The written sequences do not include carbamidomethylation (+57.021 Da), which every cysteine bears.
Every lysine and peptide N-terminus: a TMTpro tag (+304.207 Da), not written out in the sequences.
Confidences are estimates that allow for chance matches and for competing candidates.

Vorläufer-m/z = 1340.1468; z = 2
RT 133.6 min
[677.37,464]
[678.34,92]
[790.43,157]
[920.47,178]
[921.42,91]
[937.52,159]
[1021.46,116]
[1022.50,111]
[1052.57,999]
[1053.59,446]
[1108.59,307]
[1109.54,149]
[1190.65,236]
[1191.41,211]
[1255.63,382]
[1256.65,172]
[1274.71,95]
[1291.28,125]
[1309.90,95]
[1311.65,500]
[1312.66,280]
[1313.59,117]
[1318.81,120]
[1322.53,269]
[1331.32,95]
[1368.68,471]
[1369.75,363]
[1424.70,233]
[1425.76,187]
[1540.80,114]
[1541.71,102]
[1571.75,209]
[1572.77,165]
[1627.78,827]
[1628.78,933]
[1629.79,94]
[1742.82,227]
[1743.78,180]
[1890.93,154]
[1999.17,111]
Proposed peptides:
  GEADLFDSGDIFSTGTGSQSVER [high]
Modified residues: only the fixed ones
Molecular formula: C107[13C]7H176N28[15N]2O44
Theoretical neutral mass: 2678.2632 Da
Cleavages seen: 10 of 22
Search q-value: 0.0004
Observed mass: 2678.279 Da
Order not shown by the fragments: G1-D4, G9-D10, G15-R23
Ions assigned:
y9: 920.47
y10: 1021.46
y11: 1108.59
y12: 1255.63
y13: 1368.68
y15: 1540.80
y16: 1627.78
y17: 1742.82
b4: 677.37
b5: 790.43
b6: 937.52
b7: 1052.57
b10: 1311.65
b11: 1424.70
b12: 1571.75
prec-H2O++: 1331.32
b4 M+1: 678.34
y9 M+1: 921.42
b7 M+1: 1053.59
y11 M+1: 1109.54
y12 M+1: 1256.65
b10 M+1: 1312.66
y13 M+1: 1369.75
b11 M+1: 1425.76
y15 M+1: 1541.71
b12 M+1: 1572.77
y16 M+1: 1628.78
y17 M+1: 1743.78

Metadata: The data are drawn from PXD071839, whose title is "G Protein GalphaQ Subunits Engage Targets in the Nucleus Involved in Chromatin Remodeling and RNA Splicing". The sample was taken from Homo sapiens. The sample: strain: HEK293A; material: cells; extract: streptavidin pulldown of biotinylated proteins; multiplexed conditions: Galphaq(Q209L)-TurboID, Galphaq(wild type)-TurboID, TurboID-CaaX control. The sample was digested using trypsin. Peptides were fragmented with CID and the spectra were recorded on Orbitrap Fusion. MS2 resolution: low (0.5 m/z tolerance).